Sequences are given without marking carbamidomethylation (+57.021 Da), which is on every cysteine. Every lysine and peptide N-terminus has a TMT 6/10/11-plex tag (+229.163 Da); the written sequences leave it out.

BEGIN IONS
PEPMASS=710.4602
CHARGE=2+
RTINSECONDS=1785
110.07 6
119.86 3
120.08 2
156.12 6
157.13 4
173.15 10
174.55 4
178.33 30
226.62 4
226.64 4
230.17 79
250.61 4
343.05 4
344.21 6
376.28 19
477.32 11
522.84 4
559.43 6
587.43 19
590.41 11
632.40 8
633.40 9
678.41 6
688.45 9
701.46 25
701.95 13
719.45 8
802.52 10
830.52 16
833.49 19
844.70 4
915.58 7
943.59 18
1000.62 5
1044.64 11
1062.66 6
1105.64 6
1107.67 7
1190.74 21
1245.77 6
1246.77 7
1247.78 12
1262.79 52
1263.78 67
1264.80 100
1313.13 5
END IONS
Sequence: KGGETIK [0.65]; or KGGETLK [0.10]; or anything else [0.25]
Observed mass: 1418.906 Da
Marked peaks (top candidate):
- 230.17: tag ion
- 376.28: y1
- 559.43: a1
- 587.43: b1
- 590.41: y3
- 701.46: b3
- 701.95: prec-NH3^2
- 719.45: y4
- 802.52: a4
- 830.52: b4
- 833.49: y6
- 1044.64: b6

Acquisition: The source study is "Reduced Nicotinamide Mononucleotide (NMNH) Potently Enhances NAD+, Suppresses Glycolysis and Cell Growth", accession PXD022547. Sample: Homo sapiens. Sample conditions: material: cultured cells. The protease here was trypsin. Recorded with HCD fragmentation (instrument: Orbitrap Fusion Lumos).